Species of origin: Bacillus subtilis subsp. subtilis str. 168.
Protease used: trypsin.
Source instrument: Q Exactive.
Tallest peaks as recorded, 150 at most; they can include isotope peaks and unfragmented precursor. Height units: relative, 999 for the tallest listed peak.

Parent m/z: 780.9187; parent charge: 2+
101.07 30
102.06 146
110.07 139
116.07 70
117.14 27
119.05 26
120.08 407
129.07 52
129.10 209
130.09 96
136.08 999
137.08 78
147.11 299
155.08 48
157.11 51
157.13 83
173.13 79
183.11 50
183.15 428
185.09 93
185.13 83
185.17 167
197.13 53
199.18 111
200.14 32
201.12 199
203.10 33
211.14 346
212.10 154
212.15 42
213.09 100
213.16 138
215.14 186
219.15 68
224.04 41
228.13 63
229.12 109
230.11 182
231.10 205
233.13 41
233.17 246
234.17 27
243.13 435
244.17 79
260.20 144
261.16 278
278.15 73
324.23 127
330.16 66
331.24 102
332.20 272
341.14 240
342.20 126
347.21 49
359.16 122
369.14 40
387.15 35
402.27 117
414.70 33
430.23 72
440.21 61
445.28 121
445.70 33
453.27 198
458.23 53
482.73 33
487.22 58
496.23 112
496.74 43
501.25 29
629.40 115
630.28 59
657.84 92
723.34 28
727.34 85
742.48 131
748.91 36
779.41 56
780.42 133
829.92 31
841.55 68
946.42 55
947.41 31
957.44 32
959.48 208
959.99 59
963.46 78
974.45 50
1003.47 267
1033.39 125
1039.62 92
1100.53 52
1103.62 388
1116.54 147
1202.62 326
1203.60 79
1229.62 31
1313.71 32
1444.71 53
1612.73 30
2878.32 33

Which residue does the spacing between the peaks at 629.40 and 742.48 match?
Gap 113.08: leucine or isoleucine (L/I), residue mass 113.08.

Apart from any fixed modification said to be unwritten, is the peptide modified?
Yes - oxidation on M7.

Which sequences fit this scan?
GATEVDM[+15.9949]VINIAALK
Conf.: 0.99
Runners-up: none close

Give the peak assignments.
* 1103.62 = y10
* 147.11 = y1
* 341.14 = b4-H2O
* 129.10 = y1-H2O
* 230.11 = b3
* 212.10 = b3-H2O
* 102.06 = imm(E)
* 260.20 = y2
* 742.48 = y7
* 359.16 = b4
* 402.27 = y4
* 629.40 = y6
* 331.24 = y3
* 130.09 = y1-NH3
* 1039.62 = y10-CH4SO
* 430.23 = a5
* 841.55 = y8
* 458.23 = b5
* 129.07 = b2
* 1313.71 = y12-H2O
* 101.07 = a2

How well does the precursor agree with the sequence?
That is an error of 0.0 ppm, since the calculated m/z is 780.9187.

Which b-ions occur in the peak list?
b2, b3, b4 and b5.